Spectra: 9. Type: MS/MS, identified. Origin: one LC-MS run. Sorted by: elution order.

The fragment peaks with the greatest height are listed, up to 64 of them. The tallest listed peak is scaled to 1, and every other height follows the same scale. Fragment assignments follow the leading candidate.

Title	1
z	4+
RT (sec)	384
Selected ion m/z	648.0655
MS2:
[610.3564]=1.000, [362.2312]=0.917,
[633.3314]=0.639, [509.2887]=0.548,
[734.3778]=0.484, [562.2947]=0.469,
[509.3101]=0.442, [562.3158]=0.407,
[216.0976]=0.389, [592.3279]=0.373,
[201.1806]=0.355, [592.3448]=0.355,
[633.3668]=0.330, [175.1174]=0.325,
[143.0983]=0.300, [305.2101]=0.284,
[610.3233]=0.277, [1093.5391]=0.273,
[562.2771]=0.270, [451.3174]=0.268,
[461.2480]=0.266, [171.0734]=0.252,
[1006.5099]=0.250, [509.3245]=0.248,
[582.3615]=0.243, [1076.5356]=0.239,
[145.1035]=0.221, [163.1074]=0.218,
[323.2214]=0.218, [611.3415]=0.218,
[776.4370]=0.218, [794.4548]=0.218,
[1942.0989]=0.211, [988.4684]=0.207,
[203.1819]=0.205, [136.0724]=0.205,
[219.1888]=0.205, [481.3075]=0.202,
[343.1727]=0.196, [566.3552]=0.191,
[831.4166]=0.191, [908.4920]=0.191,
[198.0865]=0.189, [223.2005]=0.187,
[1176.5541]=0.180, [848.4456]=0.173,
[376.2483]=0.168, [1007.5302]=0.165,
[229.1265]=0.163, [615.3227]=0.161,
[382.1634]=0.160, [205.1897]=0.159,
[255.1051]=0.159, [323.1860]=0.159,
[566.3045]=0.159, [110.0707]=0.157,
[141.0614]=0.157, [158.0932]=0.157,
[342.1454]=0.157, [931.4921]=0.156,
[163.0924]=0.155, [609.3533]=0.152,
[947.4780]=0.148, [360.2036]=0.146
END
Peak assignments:
- y1-NH3+, 158.0932
- y1+, 175.1174
- internal NT-H2O, 198.0865
- internal NT, 216.0976
- y2-NH3+, 229.1265
- y3-NH3+, 343.1727
- y3+, 360.2036
- b1+, 362.2312
- y4+, 461.2480
- a2+, 481.3075
- b2+, 509.3101
- y5+, 562.2947
- a3+, 582.3615
- b3-H2O+, 592.3448
- b3+, 610.3564
- y6-H2O+, 615.3227
- y6+, 633.3314
- y7+, 734.3778
- b5-H2O+, 776.4370
- b5+, 794.4548
- y8-NH3+, 831.4166
- b6+, 908.4920
- y10-H2O+, 988.4684
- y10+, 1006.5099
- y11+, 1093.5391
- y12-H2O+, 1176.5541
Candidate: [+304.2054]-GFTPSNTGGGTNTSGTNTATTNAR
Match probability: 0.99

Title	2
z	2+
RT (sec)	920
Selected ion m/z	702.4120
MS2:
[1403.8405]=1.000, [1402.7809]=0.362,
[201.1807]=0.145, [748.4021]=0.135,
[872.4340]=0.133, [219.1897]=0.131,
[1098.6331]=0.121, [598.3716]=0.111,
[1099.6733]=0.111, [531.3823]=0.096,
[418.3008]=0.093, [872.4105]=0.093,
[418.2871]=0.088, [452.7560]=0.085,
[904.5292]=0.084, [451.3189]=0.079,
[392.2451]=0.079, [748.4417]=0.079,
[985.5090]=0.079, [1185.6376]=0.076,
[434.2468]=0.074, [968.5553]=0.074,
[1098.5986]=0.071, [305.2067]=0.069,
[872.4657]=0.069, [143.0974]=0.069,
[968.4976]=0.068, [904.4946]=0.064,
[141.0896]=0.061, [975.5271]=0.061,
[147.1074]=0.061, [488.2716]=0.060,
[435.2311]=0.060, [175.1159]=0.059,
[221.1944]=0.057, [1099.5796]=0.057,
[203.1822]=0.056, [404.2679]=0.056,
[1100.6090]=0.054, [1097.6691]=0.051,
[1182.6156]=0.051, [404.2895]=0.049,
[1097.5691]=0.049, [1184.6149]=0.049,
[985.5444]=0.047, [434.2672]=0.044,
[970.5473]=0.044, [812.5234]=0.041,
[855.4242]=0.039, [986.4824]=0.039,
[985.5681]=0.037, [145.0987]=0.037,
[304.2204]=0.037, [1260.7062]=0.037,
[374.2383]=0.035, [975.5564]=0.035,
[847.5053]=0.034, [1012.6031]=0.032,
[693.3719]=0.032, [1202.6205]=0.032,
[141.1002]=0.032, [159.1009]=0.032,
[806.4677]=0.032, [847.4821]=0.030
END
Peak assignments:
- b1+, 392.2451
- y1+, 451.3189
- b4+, 693.3719
- b5+, 806.4677
- y4+, 812.5234
- y6+, 1012.6031
- parent+, 1403.8405
Candidate: [+304.2054]-SAETLFK[+304.2054]
Match probability: 0.90

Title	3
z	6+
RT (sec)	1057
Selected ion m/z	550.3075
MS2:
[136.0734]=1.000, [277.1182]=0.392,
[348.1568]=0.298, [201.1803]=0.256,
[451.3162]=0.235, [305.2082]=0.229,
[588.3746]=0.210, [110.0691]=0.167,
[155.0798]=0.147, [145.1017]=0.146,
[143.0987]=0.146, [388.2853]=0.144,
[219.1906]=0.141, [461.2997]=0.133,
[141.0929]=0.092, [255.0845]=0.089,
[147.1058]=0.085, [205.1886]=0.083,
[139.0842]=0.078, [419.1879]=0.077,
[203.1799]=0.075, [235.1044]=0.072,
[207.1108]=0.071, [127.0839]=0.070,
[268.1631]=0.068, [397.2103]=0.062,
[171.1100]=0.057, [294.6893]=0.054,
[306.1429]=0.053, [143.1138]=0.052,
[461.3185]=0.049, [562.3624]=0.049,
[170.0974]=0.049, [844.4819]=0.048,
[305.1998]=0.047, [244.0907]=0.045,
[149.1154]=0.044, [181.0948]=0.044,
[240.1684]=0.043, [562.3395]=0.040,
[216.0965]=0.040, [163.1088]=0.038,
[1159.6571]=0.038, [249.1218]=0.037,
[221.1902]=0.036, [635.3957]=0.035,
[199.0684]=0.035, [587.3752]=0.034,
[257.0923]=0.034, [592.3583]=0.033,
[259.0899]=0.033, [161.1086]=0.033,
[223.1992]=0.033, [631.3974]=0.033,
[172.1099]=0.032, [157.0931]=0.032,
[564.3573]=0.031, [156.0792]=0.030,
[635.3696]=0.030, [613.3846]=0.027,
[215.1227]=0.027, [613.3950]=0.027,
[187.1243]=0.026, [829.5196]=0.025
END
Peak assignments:
- immonium H, 110.0691
- immonium Y, 136.0734
- internal PG, 155.0798
- internal SQ, 216.0965
- internal QD, 244.0907
- a2+, 249.1218
- internal EE, 259.0899
- internal PGL, 268.1631
- b2+, 277.1182
- y2++, 294.6893
- internal YAA, 306.1429
- b3+, 348.1568
- internal PGLE, 397.2103
- b4+, 419.1879
- y1+, 451.3162
- y2+, 588.3746
- y4+, 829.5196
- y7+, 1159.6571
Candidate: [+42.0106]-AYAAMK[+304.2054]PTK[+304.2054]PGLEESQDQIHK[+304.2054]
Match probability: 0.90

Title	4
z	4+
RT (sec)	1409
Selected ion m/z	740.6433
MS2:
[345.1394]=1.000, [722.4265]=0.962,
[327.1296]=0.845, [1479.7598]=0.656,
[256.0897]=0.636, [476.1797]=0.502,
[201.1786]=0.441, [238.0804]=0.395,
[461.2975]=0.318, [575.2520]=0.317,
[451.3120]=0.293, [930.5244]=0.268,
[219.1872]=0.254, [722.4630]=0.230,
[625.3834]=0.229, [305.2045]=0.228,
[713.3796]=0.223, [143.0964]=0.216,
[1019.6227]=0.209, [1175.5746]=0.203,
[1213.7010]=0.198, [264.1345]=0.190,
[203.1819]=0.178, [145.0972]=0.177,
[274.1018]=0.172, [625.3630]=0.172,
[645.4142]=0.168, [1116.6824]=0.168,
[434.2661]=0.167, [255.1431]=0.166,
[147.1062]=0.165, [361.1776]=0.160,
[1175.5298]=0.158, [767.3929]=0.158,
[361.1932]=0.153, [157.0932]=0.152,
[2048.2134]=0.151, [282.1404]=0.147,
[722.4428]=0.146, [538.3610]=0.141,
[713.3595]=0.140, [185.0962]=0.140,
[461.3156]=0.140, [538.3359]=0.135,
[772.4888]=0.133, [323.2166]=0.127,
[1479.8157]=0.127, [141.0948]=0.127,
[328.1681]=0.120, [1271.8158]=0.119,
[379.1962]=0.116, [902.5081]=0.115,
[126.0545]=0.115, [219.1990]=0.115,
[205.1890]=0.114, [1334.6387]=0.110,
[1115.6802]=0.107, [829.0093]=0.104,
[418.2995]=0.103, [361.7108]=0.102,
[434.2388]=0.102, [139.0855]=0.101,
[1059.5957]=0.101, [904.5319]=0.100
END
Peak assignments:
- b3-H2O+, 256.0897
- b3+, 274.1018
- b4-H2O+, 327.1296
- b4+, 345.1394
- internal PPPS, 379.1962
- y1+, 451.3120
- b5+, 476.1797
- b6+, 575.2520
- y3+, 625.3834
- b11-H2O++, 713.3796
- y4+, 722.4428
- internal LEPK[+304.2054], 772.4888
- y6-H2O+, 904.5319
- y7+, 1019.6227
- y9+, 1213.7010
Candidate: [+42.0106]-GSSAMVLEPK[+304.2054]PSSEPPPSLPSSK[+304.2054]
Match probability: 0.90
Species: Arachis hypogaea

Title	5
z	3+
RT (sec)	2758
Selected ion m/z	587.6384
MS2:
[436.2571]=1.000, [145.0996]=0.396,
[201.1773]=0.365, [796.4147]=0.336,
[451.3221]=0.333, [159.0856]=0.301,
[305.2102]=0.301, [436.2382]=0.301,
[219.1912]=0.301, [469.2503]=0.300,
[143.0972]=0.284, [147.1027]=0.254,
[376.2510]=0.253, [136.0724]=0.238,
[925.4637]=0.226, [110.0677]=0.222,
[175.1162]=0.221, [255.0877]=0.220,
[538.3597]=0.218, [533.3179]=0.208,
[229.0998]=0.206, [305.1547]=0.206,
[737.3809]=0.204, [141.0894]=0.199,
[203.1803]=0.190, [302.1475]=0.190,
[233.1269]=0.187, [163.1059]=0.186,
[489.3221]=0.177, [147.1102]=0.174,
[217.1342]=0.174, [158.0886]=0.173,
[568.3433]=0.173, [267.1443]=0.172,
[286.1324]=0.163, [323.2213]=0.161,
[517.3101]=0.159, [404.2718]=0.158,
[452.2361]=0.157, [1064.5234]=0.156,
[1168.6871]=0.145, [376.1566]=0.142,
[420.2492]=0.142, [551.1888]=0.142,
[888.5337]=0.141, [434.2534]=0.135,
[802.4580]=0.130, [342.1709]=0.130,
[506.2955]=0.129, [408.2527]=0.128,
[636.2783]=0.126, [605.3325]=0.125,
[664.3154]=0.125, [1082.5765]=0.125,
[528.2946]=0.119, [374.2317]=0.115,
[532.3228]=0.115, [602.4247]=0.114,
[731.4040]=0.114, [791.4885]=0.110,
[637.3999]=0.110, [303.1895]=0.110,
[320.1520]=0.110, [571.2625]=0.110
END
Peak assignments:
- y1+, 175.1162
- a1+, 408.2527
- b1+, 436.2571
- y3-NH3+, 452.2361
- y3+, 469.2503
- b2+, 533.3179
- y6+, 796.4147
- y7+, 925.4637
- y9-NH3+, 1064.5234
Candidate: [+304.2054]-MPFGVENNVFFR
Match probability: 0.90
Species: Arachis hypogaea

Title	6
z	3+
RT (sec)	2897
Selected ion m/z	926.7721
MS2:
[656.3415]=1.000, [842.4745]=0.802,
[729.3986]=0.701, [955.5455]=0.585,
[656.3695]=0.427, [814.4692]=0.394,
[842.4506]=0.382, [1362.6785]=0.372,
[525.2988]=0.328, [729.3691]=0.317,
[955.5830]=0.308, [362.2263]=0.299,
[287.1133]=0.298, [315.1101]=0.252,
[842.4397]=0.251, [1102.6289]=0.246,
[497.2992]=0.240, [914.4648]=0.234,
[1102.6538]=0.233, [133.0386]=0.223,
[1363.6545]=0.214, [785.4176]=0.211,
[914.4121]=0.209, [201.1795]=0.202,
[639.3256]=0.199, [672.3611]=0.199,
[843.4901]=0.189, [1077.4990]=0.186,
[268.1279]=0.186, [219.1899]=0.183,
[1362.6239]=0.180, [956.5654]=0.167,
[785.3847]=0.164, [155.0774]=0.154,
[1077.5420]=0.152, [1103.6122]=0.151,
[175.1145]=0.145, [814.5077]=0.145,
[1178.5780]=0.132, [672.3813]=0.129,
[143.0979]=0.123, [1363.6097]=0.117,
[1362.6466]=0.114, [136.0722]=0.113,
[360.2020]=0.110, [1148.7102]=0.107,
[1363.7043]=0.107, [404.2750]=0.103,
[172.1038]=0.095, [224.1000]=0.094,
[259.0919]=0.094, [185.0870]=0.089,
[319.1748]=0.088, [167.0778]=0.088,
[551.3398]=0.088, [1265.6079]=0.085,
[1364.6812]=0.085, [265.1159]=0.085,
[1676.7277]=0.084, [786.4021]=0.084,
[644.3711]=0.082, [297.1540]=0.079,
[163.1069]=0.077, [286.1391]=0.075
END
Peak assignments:
- internal PST-H2O, 268.1279
- internal PST, 286.1391
- internal PAQ, 297.1540
- internal PGC[+57.0215], 315.1101
- y3+, 360.2020
- a2+, 497.2992
- b2+, 525.2988
- y6-NH3+, 639.3256
- a3+, 644.3711
- y6+, 656.3415
- b3+, 672.3611
- b4+, 729.3986
- y7+, 785.3847
- b5+, 842.4745
- b6+, 955.5455
- y9+, 1077.4990
- b7+, 1102.6289
- y12+, 1362.6239
- y15+, 1676.7277
Candidate: [+304.2054]-GYFGLIFPGC[+57.0215]PSTYEEPAQQGR
Match probability: 0.99

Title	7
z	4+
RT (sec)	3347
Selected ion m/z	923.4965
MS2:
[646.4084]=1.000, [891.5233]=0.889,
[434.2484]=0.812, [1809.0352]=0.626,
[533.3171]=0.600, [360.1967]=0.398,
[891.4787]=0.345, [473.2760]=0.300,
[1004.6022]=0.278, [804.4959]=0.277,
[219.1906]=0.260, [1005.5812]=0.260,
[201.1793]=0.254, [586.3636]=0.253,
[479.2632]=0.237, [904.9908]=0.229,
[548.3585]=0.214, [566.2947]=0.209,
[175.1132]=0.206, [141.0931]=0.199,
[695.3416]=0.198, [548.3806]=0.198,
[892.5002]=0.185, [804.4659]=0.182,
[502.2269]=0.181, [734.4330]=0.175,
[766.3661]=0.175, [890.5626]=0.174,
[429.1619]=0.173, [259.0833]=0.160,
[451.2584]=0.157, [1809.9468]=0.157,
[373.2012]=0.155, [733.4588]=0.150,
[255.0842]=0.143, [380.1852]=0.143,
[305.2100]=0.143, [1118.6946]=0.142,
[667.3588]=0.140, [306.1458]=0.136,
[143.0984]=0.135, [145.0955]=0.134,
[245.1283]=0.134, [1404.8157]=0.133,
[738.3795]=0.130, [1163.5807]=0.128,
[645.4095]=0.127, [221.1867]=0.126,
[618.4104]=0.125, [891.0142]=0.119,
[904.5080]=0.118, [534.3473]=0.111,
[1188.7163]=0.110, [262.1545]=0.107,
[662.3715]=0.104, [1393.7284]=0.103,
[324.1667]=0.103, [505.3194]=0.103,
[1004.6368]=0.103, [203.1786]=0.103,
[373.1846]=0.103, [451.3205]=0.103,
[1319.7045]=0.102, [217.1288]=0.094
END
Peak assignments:
- whole tag, 305.2100
- y3+, 360.1967
- internal PFQ, 373.1846
- b1+, 434.2484
- y4+, 473.2760
- internal PFQE, 502.2269
- a2+, 505.3194
- b2+, 533.3171
- y5+, 586.3636
- a3+, 618.4104
- b3+, 646.4084
- internal GDGK[+304.2054], 662.3715
- y7+, 804.4659
- b11++, 904.9908
- y9+, 1004.6022
- y11+, 1188.7163
- b9+, 1319.7045
- b11+, 1809.0352
Candidate: [+304.2054]-EVLPFQEGDGK[+304.2054]PPQGVSEALLSAFLIGQR
Match probability: 0.90

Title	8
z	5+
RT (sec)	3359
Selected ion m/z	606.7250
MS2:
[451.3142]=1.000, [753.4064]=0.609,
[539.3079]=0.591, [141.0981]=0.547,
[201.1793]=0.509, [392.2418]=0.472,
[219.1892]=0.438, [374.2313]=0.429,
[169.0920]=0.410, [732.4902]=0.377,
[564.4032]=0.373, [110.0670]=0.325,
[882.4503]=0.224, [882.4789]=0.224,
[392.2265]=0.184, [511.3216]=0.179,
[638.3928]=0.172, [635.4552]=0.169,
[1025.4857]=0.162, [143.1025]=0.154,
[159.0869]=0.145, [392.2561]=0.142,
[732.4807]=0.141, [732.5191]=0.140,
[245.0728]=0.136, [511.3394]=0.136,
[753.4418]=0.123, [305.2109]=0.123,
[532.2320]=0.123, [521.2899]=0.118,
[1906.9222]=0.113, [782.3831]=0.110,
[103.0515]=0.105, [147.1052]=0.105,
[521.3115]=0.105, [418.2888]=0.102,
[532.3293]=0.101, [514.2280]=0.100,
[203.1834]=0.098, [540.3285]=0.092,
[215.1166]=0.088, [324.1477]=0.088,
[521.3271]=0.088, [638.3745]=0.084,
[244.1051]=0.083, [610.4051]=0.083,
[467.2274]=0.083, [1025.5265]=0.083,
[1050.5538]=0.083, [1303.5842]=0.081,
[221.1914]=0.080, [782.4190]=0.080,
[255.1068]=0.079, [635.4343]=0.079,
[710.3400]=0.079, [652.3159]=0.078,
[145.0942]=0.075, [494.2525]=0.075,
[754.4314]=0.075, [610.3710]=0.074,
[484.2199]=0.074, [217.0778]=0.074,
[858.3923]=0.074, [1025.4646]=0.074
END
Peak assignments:
- whole tag, 305.2109
- b1+, 392.2418
- y1+, 451.3142
- internal LHWG, 494.2525
- a2+, 511.3216
- b2-H2O+, 521.3115
- b2+, 539.3079
- y2+, 564.4032
- y3+, 635.4343
- b3+, 638.3745
- y4+, 732.4902
- b4+, 753.4064
- b5+, 882.4503
- b7+, 1050.5538
- b14+, 1906.9222
Candidate: [+304.2054]-SFVDEPAFTDLHWGMFIPAIK[+304.2054]
Match probability: 0.99

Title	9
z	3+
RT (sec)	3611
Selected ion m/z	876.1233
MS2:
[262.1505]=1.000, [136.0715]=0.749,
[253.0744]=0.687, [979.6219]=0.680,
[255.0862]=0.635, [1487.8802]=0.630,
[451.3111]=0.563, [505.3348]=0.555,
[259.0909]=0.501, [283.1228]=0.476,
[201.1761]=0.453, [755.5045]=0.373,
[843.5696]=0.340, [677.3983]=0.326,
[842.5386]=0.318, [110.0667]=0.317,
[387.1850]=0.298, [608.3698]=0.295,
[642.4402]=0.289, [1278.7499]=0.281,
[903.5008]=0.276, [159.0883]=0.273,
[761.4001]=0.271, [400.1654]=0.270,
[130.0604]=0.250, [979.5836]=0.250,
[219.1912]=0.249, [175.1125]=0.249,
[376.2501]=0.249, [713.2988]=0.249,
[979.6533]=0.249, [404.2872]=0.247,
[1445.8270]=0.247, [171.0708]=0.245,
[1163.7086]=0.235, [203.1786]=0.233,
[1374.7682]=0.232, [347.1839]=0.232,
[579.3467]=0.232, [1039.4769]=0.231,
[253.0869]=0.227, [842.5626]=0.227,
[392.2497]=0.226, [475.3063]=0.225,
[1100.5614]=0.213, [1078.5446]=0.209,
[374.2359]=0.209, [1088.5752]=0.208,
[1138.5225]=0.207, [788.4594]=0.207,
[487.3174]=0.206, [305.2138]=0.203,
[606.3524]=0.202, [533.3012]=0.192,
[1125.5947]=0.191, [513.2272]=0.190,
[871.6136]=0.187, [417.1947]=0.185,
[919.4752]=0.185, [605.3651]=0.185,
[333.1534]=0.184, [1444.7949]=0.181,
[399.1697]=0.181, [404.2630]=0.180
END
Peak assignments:
- whole tag, 305.2138
- b1+, 392.2497
- internal PWD, 399.1697
- b2-H2O+, 487.3174
- b2+, 505.3348
- y5+, 642.4402
- internal PWDNAE, 713.2988
- y6+, 755.5045
- y13-NH3++, 761.4001
- b4+, 788.4594
- y7+, 842.5386
- b5+, 903.5008
- y8+, 979.6219
- b7+, 1088.5752
- y10+, 1163.7086
- y11+, 1278.7499
Candidate: [+304.2054]-SLPWDNAEMDAIHSLQLILR
Match probability: 0.99
Species: Arachis hypogaea

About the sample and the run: The sample originates from Arachis hypogaea. The sample: run type: fraction series; material: shell; extract: high-pH reversed-phase peptide fraction; itraq channels: mixed treatment conditions. Digestion enzyme: trypsin. Data acquired on TripleTOF 5600.